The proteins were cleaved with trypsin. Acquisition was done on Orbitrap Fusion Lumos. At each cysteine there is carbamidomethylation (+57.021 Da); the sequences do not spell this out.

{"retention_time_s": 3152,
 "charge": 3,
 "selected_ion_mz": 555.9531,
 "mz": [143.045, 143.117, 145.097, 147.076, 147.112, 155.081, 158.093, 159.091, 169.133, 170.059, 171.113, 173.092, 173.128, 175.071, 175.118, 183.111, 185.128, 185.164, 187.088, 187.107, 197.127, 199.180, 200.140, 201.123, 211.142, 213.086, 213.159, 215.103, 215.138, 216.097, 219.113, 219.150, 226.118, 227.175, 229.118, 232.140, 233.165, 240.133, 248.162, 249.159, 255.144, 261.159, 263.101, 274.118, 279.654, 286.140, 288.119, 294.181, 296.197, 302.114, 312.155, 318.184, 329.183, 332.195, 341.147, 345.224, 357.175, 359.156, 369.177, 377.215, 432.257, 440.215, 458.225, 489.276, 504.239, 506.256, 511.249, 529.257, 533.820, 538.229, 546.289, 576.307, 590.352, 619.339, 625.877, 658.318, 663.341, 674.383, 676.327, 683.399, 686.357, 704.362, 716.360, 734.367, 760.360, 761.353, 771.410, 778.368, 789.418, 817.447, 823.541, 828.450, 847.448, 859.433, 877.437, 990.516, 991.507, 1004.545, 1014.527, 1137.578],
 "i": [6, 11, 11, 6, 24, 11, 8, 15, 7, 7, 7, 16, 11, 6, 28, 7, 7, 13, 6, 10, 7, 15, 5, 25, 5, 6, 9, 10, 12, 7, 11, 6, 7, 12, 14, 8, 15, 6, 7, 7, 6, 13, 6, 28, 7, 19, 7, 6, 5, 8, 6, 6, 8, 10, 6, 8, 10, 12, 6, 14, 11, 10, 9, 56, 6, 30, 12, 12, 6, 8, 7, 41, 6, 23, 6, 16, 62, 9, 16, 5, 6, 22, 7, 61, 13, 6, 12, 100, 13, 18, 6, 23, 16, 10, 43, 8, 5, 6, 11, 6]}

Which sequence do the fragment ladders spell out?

The precursor m/z of 555.9531 at charge 3+ translates to a neutral mass of 1664.837 Da.

Stepping through the y ions from the C-terminus, beginning from water plus a proton (19.018):
y1 175.118: +156.100 = R
y2 232.140: +57.022 = G
y3 345.224: +113.084 = L/I
y4 432.257: +87.033 = S
y5 489.276: +57.019 = G
y6 576.307: +87.031 = S
y7 663.341: +87.034 = S
y8 778.368: +115.027 = D
y9 877.437: +99.069 = V
y10 990.516: +113.079 = L/I
y11 1137.578: +147.062 = F
Subtracting the last y ion from MH+: 528.27 = residues not identified by this step

b series, read from the N-terminus, starting from a proton (1.007):
b2 173.092: +172.085 = tentatively A + T, order unknown
b ion 359.156: +186.064 = tentatively W, or A + D, or E + G, order unknown
b ion 458.225: +99.069 = V
b ion 529.257: +71.032 = A
b ion 676.327: +147.070 = F
b ion 789.418: +113.091 = L/I

Combined: <gap 172.085><gap 186.064>VAFLVDSSGSLGR. These steps give only the mass of each gap. Each L may be isoleucine.

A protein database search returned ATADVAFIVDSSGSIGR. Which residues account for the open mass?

AT weighs 172.085, for the gap of 172.085.
AD weighs 186.064, for the gap of 186.064.
Calculated mass 1664.837 Da; observed 1664.837 Da.

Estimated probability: 99%
Identified fragments: 143.117 = internal VA-CO, 145.097 = a2, 147.076 = internal SS-CO, 155.081 = b2-H2O, 158.093 = y1-NH3, 171.113 = internal VA, 173.092 = b2, 173.128 = internal SI-CO, 175.071 = internal SS, 175.118 = y1, 183.111 = internal SI-H2O, 185.164 = internal IV-CO, 187.107 = internal DV-CO, 201.123 = internal SI, 213.159 = internal IV, 215.103 = internal DV, 219.113 = internal AF, 226.118 = b3-H2O, 232.140 = y2, 233.165 = internal FI-CO, 261.159 = internal FI, 279.654 = y6-H2O(2+), 286.140 = internal ADV, 288.119 = internal TAD, 332.195 = internal AFI, 341.147 = b4-H2O, 345.224 = y3, 357.175 = internal ADVA, 359.156 = b4, 432.257 = y4, 440.215 = b5-H2O, 458.225 = b5, 489.276 = y5, 511.249 = b6-H2O, 529.257 = b6, 576.307 = y6, 658.318 = b7-H2O, 663.341 = y7, 676.327 = b7, 760.360 = y8-H2O, 771.410 = b8-H2O, 778.368 = y8, 789.418 = b8, 859.433 = y9-H2O, 877.437 = y9, 990.516 = y10, 1137.578 = y11